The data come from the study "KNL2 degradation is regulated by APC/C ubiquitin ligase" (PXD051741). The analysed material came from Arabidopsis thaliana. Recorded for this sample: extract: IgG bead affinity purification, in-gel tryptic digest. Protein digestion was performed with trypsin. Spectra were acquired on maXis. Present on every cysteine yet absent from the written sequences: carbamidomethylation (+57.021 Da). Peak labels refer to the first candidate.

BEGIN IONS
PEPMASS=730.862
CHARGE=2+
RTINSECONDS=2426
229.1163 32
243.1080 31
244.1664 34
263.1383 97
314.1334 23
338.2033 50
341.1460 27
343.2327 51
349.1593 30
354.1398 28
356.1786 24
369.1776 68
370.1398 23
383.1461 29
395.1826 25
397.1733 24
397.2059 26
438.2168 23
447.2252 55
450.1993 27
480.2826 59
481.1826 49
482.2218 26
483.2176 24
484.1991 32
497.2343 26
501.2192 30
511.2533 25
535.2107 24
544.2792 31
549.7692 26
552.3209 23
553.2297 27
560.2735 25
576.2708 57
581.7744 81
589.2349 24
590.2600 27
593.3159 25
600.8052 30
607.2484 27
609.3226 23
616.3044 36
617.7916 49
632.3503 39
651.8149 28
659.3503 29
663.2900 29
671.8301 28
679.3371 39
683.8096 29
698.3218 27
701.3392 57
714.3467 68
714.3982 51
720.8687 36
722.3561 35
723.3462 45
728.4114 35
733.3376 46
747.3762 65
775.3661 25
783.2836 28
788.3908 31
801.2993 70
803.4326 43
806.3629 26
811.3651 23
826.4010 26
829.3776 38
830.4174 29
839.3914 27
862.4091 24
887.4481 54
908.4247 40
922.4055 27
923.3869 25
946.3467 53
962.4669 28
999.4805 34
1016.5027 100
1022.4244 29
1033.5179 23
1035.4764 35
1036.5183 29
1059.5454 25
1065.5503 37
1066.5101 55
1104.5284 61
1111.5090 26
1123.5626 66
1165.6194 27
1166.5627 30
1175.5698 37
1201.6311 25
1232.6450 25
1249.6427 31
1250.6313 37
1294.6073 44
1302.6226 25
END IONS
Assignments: 349.16 = b6-NH3²⁺; 483.22 = b4-NH3; 632.35 = y5; 714.35 = b6; 722.36 = p-NH3²⁺; 747.38 = y6; 811.37 = b7-H2O; 829.38 = b7; 862.41 = y7; 1175.57 = y10
Ranked matches:
1. ERDVVDDMVNIR | high, 90%
Modifications: none
Formula: C59H101N19O22S
Calculated monoisotopic mass: 1459.7089 Da
Share of listed intensity explained: 11%
Neutral mass: 1459.709 Da
Residues the ladder does not order: E1-R2, D3-V5, M8-R12